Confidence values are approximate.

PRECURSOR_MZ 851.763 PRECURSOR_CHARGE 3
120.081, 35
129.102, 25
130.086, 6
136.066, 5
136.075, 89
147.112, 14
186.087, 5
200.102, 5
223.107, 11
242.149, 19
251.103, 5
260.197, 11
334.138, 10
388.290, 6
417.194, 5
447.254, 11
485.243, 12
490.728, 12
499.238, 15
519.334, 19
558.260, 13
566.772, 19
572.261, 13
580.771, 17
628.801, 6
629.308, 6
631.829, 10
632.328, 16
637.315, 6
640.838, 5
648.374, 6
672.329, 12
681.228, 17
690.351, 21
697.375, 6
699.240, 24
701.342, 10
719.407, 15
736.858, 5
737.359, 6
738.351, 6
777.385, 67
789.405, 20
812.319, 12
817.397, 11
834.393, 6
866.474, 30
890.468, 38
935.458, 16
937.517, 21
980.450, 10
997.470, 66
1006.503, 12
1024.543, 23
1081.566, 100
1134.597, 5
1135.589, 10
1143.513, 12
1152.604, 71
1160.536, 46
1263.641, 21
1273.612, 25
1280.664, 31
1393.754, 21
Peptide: YSTAKNANFYLQAGSAFAEMKIK (99%)
Modifications: none
Monoisotopic mass: 2552.2733 Da
Intensity explained: 74%
Bonds covered: 15 of 22
Source protein: Polyunsaturated fatty acid lipoxygenase ALOX15B (ALOX15B, O15296)
Protein positions: 176-198
Identified fragments:
immonium F	120.081
y1-H2O	129.102
y1-NH3	130.086
immonium Y	136.075
y1	147.112
internal NA	186.087
internal QA	200.102
a2	223.107
internal LQ	242.149
b2	251.103
y2	260.197
b3-H2O	334.138
y3	388.290
b8-NH3²⁺	417.194
b9-NH3²⁺	490.728
b9²⁺	499.238
y4	519.334
b10-NH3²⁺	572.261
b10²⁺	580.771
b11-NH3²⁺	628.801
b11-NH3²⁺ isotope	629.308
y12-H2O²⁺	631.829
y12-NH3²⁺	632.328
b11²⁺	637.315
y12²⁺	640.838
y5	648.374
y13²⁺	697.375
b12²⁺	701.342
y6	719.407
b13²⁺	736.858
b13²⁺ isotope	737.359
y7	866.474
y8	937.517
b9-NH3	980.450
b9	997.470
y9	1024.543
y10	1081.566
y11-H2O	1134.597
y11-NH3	1135.589
b10-NH3	1143.513
y11	1152.604
b10	1160.536
y12-NH3	1263.641
b11	1273.612
y12	1280.664
y13	1393.754

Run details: Sampled organism(s): Homo sapiens. The digestion used trypsin. Ion dissociation was performed by HCD.